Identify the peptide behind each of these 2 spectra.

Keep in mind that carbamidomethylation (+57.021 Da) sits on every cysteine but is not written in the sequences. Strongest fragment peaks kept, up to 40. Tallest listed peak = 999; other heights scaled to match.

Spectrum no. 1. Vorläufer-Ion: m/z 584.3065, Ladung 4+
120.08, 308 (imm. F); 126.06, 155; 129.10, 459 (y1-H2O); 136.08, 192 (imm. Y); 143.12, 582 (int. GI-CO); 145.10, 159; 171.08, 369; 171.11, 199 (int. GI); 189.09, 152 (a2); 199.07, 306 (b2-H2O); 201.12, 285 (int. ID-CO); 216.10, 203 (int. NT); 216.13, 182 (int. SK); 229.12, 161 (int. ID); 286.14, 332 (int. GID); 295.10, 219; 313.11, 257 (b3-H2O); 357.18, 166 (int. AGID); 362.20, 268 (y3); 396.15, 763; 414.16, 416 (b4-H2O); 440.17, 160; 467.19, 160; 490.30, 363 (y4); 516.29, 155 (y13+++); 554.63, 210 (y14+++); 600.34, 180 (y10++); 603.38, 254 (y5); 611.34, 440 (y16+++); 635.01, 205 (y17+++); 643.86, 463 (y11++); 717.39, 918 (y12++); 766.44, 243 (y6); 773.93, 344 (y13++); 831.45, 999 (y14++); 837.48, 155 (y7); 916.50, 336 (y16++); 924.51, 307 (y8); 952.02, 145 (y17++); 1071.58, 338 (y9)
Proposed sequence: ESNTAGIDIFSKFSAYIKNTK
Probability correct: 0.99

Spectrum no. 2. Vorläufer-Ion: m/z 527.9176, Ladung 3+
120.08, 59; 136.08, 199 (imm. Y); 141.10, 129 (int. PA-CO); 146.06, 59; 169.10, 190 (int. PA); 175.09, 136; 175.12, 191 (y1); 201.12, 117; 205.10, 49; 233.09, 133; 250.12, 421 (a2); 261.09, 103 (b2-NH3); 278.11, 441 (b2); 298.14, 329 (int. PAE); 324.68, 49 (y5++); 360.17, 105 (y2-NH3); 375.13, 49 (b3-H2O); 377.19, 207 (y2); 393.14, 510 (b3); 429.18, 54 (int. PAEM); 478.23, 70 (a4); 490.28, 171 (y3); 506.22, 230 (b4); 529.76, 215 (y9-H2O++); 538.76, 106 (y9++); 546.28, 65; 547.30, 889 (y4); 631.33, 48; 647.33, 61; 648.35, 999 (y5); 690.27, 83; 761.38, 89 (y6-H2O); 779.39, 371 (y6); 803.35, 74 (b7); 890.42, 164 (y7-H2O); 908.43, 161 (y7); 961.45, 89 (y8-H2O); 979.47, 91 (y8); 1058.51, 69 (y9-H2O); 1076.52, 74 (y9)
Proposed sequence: NYDIPAEMTGLW[Oxidation]R
Probability correct: 0.99

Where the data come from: The sample comes from Homo sapiens. Protease used: trypsin. Fragmentation used: HCD.